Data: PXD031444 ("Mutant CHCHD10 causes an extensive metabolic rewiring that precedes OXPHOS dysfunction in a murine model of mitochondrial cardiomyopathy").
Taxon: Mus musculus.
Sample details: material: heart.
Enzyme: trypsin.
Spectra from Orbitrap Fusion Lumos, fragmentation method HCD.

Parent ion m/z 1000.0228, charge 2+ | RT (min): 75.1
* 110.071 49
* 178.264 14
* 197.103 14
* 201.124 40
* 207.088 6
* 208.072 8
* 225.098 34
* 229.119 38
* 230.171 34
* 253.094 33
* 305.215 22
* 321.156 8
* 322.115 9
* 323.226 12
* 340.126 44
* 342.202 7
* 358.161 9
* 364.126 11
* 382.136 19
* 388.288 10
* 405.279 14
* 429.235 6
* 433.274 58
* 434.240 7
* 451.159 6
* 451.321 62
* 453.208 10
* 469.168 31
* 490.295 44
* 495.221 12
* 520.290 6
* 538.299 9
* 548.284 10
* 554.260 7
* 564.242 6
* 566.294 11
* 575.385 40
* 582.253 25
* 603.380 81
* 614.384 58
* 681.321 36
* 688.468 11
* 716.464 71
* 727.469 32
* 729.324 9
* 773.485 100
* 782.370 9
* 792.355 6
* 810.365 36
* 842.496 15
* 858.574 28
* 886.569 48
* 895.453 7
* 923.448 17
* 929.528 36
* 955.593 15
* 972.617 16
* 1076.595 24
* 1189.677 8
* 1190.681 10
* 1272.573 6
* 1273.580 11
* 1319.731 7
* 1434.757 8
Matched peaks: {"110.071": "imm(H)", "201.124": "a2", "229.119": "b2", "305.215": "intact tag", "322.115": "internal SHD-H2O", "340.126": "internal SHD", "342.202": "b3", "358.161": "internal DEL", "364.126": "internal HDE-H2O", "382.136": "internal HDE", "429.235": "b4", "451.321": "y1", "453.208": "internal ISHD", "469.168": "internal SHDE", "495.221": "internal HDEL", "538.299": "a5", "548.284": "b5-H2O", "566.294": "b5", "614.384": "y2", "681.321": "b6", "727.469": "y3", "782.370": "a7", "792.355": "b7-H2O", "810.365": "b7", "842.496": "y4", "895.453": "a8", "923.448": "b8", "929.528": "y5", "1076.595": "y6", "1189.677": "y7", "1190.681": "y7 M+1", "1272.573": "b11"}
Match: DLISHDELFSDIYK[TMTpro]
Probability: 99%
PTMs: a TMTpro tag on K14
Chemical formula: C85[13C]7H140N18[15N]2O29
Theoretical neutral mass: 1998.0271 Da
Mass error: +2.0 ppm
Backbone bonds with an ion: 12 of 13
Species: Mus musculus
Neutral mass: 1998.031 Da
Order not fixed by the main ion series: D1-L2